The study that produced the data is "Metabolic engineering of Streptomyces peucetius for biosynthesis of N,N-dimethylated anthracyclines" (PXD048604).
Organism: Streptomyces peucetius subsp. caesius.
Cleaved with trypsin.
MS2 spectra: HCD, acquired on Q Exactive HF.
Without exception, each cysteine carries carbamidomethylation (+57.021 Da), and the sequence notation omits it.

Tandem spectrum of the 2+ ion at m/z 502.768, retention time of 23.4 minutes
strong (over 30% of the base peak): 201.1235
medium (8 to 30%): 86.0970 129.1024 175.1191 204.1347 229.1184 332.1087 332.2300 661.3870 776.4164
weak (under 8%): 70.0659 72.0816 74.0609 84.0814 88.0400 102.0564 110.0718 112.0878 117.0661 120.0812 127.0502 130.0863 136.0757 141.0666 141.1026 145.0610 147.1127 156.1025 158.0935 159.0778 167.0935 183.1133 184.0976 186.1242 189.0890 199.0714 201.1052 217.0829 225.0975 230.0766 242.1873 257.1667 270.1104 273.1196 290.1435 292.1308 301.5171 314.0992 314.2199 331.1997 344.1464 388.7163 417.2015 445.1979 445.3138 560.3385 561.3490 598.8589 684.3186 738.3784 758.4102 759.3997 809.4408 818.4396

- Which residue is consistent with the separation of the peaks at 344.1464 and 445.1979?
  Delta = 101.0515; match: threonine (T) (residue mass 101.0477).

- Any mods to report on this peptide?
  None.

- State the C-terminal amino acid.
  Lysine, K.

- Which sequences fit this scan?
  DLDTDIKGK
Assignment confidence: almost certain
Lower-ranked matches: -

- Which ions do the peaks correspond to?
  147.1127 [y1], 204.1347 [y2], 332.2300 [y3], 445.3138 [y4], 560.3385 [y5], 661.3870 [y6], 331.1997 [y6^2], 776.4164 [y7], 388.7163 [y7^2], 229.1184 [b2], 344.1464 [b3], 445.1979 [b4], 129.1024 [y1-H2O], 130.0863 [y1-NH3], 186.1242 [y2-H2O], 314.2199 [y3-H2O], 758.4102 [y7-H2O], 759.3997 [y7-NH3], 88.0400 [a1], 201.1235 [a2], 417.2015 [a4], 189.0890 [internal DT-CO], 199.0714 [internal DT-H2O], 217.0829 [internal DT], 242.1873 [internal IK], 314.0992 [internal DTD-H2O], 332.1087 [internal DTD], 74.0609 [imm(T)], 84.0814 [imm(K-NH3)], 86.0970 [imm(L/I)]

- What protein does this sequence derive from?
  Hypoxanthine phosphoribosyltransferase (hpt, A0ABY6IHT0), residues 84 to 92.